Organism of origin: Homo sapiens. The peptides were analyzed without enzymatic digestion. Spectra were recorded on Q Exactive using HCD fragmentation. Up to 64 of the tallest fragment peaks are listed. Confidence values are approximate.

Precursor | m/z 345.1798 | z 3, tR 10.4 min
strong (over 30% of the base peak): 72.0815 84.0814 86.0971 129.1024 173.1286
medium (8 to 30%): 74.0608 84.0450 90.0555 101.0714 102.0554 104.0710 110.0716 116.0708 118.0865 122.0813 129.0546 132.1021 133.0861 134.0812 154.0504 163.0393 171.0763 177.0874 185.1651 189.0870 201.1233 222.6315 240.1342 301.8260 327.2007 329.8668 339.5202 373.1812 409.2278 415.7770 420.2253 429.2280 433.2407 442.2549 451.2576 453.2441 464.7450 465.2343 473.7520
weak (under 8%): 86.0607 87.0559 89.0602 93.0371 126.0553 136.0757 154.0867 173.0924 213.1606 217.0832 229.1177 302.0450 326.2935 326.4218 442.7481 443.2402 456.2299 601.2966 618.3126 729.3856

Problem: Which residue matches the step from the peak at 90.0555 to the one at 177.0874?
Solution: They sit 87.0319 apart, and that matches serine (S) (residue mass 87.0320).

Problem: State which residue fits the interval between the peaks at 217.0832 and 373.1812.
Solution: With a residue mass of 156.1011, arginine (R) matches the gap of 156.0980.

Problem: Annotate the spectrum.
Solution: 84.0814: imm(K-NH3), 72.0815: imm(V), 473.7520: y8++, 84.0450: imm(E-H2O), 409.2278: y7++, 189.0870: a2+, 90.0555: y1+, 102.0554: imm(E), 464.7450: y8-H2O++, 101.0714: imm(Q), 465.2343: y8-NH3++, 177.0874: y2+, 420.2253: b7-H2O++, 433.2407: y4+, 429.2280: b7++, 373.1812: b3+, 217.0832: b2+, 601.2966: b5+, 729.3856: b6+

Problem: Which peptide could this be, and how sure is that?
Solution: SERVEKQSA
Chance of being right: 0.99

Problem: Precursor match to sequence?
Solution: Computed m/z 345.1806, giving -2.3 ppm error.

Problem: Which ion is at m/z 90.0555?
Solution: The signal at m/z 90.0555 corresponds to y1+, namely the last residue (A), charge 1+.